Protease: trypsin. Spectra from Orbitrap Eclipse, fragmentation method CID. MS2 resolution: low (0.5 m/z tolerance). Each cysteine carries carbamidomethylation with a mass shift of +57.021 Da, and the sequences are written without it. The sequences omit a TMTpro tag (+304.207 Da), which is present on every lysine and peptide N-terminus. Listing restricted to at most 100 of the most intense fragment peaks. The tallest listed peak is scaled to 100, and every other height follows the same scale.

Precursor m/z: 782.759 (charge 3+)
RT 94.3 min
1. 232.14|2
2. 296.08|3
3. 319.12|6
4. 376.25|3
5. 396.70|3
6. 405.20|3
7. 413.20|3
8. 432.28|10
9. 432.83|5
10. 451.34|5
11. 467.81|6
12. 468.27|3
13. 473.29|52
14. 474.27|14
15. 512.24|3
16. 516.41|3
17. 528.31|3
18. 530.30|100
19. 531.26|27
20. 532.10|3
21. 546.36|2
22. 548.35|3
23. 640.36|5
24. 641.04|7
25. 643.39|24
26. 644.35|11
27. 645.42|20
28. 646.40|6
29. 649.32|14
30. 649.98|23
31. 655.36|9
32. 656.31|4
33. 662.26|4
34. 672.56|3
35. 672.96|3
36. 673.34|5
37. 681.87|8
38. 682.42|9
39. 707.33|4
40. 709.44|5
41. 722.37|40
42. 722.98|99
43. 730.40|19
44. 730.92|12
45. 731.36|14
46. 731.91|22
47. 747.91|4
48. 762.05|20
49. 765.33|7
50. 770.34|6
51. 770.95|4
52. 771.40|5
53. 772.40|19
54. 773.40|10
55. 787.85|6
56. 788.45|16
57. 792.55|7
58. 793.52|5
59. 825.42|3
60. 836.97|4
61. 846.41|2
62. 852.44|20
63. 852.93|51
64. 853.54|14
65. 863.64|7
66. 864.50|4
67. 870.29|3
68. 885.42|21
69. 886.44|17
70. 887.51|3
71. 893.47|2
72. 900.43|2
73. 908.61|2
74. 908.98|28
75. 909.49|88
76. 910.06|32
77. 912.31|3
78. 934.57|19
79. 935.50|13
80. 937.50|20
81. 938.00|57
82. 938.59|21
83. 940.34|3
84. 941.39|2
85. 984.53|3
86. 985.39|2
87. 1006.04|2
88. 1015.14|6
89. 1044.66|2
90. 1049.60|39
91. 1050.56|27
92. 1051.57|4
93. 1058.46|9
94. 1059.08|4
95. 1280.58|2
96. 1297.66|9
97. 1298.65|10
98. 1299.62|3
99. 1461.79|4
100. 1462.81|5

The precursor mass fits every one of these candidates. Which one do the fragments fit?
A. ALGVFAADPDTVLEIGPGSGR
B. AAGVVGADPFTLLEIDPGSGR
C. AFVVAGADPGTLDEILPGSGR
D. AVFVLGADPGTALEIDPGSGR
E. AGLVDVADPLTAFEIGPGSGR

Best fit: A
In terms of matched b and y ions, the counts are 19 for A, 5 for B, 8 for C, 4 for D and 11 for E.

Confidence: 99%
Fragment annotation:
y2 232.14
y3 319.12
y5 473.29
y6 530.30
y7 643.39
y8 772.40
y9 885.42
y10 984.53
y13 1297.66
y13++ 649.32
b3 546.36
b4 645.42
b5 792.55
b6 863.64
b6++ 432.28
b7 934.57
b8 1049.60
b11++ 681.87
b12 1461.79
b14++ 852.93
b15++ 909.49
b16++ 938.00
b19++ 1058.46
y6-H2O 512.24
b3-H2O 528.31
b12-H2O++ 722.37
y5 isotope 474.27
y6 isotope 531.26
y7 isotope 644.35
b4 isotope 646.40
y8 isotope 773.40
b6 isotope 864.50
b7 isotope 935.50
y10 isotope 985.39
b8 isotope 1050.56